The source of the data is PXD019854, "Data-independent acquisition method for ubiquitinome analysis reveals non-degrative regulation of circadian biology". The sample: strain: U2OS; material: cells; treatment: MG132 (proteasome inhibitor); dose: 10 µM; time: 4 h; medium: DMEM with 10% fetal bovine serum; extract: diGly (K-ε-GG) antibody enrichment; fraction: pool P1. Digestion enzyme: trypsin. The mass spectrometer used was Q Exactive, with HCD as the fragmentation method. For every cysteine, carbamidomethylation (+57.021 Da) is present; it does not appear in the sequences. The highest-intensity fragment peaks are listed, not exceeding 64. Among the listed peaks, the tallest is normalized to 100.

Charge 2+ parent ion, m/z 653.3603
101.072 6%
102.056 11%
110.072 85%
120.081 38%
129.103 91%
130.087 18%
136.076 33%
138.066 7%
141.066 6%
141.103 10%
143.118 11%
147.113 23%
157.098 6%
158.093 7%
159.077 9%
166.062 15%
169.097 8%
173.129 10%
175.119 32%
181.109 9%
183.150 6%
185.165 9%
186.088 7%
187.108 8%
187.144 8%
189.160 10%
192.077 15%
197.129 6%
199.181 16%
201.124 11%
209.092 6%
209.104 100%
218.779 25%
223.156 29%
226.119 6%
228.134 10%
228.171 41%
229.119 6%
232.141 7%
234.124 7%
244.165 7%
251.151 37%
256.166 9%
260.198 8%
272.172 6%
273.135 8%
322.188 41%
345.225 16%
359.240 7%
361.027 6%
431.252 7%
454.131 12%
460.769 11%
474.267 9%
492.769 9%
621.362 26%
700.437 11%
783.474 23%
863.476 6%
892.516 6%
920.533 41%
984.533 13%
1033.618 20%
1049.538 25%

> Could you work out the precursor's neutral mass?
1304.706 Da = 2 × (m/z − 1.00728).

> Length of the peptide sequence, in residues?
The peptide is 11 residues long.

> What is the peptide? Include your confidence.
{"AHIHM(+15.99)LLEGLR": "confident, 99%"}

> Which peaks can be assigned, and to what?
175.12 (y1 +R), 345.23 (y3 +GL), 474.27 (y4 +E), 700.44 (y6 +LL), 984.53 (y8 +HM(+15.99)), 492.77 (y8²⁺), 209.10 (b2 +AH), 322.19 (b3 +I), 158.09 (y1-NH3), 783.47 (y7-CH4SO), 920.53 (y8-CH4SO), 460.77 (y8-CH4SO²⁺), 1033.62 (y9-CH4SO), 181.11 (a2), 621.36 (precursor-CH4SO²⁺), 102.06 (E immonium), 110.07 (H immonium)

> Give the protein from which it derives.
Protein UXT (UXT, Q9UBK9), residues 133 to 143.

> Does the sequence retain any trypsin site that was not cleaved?
None.

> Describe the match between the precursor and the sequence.
Against the calculated m/z of 653.3584, the error is +2.8 ppm.